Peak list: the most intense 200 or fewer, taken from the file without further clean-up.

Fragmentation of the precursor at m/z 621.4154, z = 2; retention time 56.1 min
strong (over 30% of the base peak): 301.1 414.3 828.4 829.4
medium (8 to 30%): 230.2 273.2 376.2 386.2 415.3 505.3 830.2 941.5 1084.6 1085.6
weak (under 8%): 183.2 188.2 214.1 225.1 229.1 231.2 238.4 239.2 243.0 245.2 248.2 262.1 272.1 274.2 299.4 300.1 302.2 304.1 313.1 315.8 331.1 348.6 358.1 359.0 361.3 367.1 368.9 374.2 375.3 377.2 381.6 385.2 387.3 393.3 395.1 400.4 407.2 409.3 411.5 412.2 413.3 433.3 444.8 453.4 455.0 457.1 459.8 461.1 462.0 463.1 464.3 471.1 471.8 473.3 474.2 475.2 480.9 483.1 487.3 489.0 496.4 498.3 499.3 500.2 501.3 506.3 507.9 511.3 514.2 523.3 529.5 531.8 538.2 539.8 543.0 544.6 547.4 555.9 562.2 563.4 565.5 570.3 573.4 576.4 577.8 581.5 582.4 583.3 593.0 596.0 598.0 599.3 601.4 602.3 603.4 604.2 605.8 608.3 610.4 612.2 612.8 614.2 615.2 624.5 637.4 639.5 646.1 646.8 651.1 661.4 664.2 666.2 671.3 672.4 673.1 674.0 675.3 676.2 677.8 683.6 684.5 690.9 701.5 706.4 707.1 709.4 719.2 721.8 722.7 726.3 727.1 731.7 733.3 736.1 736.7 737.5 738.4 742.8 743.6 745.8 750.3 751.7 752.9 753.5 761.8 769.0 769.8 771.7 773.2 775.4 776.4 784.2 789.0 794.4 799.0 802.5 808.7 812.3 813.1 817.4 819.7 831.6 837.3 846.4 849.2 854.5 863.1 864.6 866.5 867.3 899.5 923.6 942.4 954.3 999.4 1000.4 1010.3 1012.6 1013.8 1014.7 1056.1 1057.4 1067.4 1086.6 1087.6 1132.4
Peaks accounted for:
y5: 828.4
b2: 414.3
b1: 301.1
y5 iso1: 829.4
y1: 376.2
a2: 386.2
y2: 505.3
a1: 273.2
y6: 941.5
b2 iso1: 415.3
b5: 737.5
b6: 866.5
b6 iso1: 867.3
y2-H2O: 487.3
y2 iso1: 506.3
y6 iso1: 942.4
y1 iso1: 377.2
b5 iso1: 738.4
Top hit: (+229.16)-AIPLIEK(+229.16)
Probability: 98%
Modifications: a TMT 6/10/11-plex tag on the N-terminus and a TMT 6/10/11-plex tag on K7
Calculated mass: 1240.8161 Da
Mass error: +0.2 ppm
Backbone bonds with an ion: 4 of 6
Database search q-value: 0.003
Source protein: Nucleolar RNA helicase 2 (DDX21, Q9NR30)
Position in protein: 241-247
Species: Homo sapiens
Peptide ends: one end was not made by the enzyme

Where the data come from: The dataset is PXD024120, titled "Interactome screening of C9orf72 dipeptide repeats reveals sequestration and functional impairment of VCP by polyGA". The origin of the sample is Homo sapiens. Experimental condition: strain: HEK293T; material: cells; extract: streptavidin pull-down of biotinylated proteins; mixed conditions: BioID2 alone, BioID2-polyGP, -polyGA, -polyPA, -polyGR, -polyPR, pools. Peptides were generated by digestion with trypsin. The instrument in this experiment was Orbitrap Fusion Lumos; ions were fragmented by CID. MS2 resolution: low (0.5 m/z tolerance).